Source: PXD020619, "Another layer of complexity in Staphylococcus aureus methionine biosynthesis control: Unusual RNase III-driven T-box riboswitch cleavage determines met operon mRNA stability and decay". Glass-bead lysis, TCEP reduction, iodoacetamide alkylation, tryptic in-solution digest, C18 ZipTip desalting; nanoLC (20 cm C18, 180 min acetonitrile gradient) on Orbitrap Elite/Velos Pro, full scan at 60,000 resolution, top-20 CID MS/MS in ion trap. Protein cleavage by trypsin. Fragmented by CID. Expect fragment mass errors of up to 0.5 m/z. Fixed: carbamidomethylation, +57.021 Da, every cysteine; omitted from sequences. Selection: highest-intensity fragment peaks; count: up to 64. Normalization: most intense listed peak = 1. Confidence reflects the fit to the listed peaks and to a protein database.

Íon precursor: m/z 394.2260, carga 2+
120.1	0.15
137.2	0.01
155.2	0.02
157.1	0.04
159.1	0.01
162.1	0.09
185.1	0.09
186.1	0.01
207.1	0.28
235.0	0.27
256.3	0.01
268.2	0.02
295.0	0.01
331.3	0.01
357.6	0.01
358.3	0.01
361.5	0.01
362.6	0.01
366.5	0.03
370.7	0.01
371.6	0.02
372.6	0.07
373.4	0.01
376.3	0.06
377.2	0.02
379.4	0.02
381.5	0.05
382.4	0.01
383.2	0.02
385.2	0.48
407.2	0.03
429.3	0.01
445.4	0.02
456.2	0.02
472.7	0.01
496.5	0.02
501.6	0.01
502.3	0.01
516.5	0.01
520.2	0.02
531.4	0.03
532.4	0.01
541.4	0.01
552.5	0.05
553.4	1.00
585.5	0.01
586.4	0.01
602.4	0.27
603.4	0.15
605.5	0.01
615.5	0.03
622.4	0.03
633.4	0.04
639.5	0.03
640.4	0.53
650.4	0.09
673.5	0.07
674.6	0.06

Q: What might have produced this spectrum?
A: FSGDIIK(+8.01)
Estimated confidence: confident

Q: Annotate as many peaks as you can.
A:
mz,ion
155.2,y1
381.5,y3
553.4,y5
640.4,y6
235.0,b2
407.2,b4
633.4,b6
622.4,y6-H2O
615.5,b6-H2O
207.1,a2
385.2,prec-H2O^2
382.4,y3+i

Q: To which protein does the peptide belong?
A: Inosine-5'-monophosphate dehydrogenase (guaB, P65169), residues 345 to 351.

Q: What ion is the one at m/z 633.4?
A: m/z 633.4 corresponds to b6, i.e. the first 6 residues (FSGDII), charge 1+.